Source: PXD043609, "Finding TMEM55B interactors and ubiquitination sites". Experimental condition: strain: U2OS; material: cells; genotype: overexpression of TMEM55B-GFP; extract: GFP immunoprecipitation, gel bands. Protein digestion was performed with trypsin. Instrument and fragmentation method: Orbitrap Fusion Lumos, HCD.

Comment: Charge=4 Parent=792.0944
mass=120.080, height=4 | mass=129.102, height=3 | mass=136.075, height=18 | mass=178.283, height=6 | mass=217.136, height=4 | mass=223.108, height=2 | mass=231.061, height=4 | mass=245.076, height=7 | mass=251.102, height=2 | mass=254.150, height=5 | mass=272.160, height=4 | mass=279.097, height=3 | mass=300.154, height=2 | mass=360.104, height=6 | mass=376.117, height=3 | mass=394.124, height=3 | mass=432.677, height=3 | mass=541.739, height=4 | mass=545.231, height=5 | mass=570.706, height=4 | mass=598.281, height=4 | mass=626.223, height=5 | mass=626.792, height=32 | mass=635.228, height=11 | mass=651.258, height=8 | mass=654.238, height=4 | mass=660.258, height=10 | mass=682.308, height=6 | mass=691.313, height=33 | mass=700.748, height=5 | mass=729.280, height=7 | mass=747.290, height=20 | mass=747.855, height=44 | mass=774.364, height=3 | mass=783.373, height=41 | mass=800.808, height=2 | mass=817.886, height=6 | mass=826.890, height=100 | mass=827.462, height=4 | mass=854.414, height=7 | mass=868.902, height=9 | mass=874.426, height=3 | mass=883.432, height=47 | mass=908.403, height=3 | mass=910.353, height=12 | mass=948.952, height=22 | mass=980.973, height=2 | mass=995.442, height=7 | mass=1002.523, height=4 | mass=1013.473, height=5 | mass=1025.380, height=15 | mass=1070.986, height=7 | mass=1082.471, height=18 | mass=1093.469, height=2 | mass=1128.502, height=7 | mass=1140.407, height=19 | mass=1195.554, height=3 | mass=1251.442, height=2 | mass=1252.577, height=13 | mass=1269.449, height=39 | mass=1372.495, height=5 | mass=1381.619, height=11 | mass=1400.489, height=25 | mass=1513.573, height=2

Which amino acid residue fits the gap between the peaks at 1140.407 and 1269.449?
The spacing of 129.042 matches glutamate (E), whose residue mass is 129.043.

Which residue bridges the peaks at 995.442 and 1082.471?
Observed difference: 87.029. Matching residue: serine (S). Residue mass: 87.032.

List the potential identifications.
- GRSEDDSYDDEMLSAIEGLSSTRPC[+57.0215]C[+57.0215]SK	99%

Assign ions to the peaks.
  651.258 y5
  908.403 y7
  995.442 y8
  1082.471 y9
  541.739 y9++
  1195.554 y10
  598.281 y10++
  1252.577 y11
  626.792 y11++
  1381.619 y12
  691.313 y12++
  747.855 y13++
  783.373 y14++
  826.890 y15++
  883.432 y16++
  948.952 y17++
  1013.473 y18++
  1070.986 y19++
  1128.502 y20++
  545.231 b5
  660.258 b6
  747.290 b7
  910.353 b8
  1025.380 b9
  1140.407 b10
  570.706 b10++
  1269.449 b11
  635.228 b11++
  1400.489 b12
  700.748 b12++
  1513.573 b13
  800.808 b14++
  129.102 y1-H2O
  682.308 y12-H2O++
  774.364 y14-H2O++
  817.886 y15-H2O++
  874.426 y16-H2O++
  729.280 b7-H2O
  1251.442 b11-H2O
  626.223 b11-H2O++
  1372.495 a12
  223.108 SY-CO internal
  231.061 DD internal
  245.076 ED internal
  251.102 SY internal
  254.150 LSA-H2O internal
  272.160 LSA internal
  279.097 YD internal
  300.154 IEG internal
  360.104 EDD internal
  376.117 DEM internal
  394.124 YDD internal
  136.075 imm Y

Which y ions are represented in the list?
y5, y7, y8, y9, y10, y11, y12, y13, y14, y15, y16, y17, y18, y19 and y20.

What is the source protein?
Adenylate cyclase type 7 (ADCY7, P51828), residues 538 to 565.

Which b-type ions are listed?
b5, b6, b7, b8, b9, b10, b11, b12, b13 and b14.

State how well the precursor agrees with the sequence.
theoretical_mz=792.0906; error=+4.8 ppm.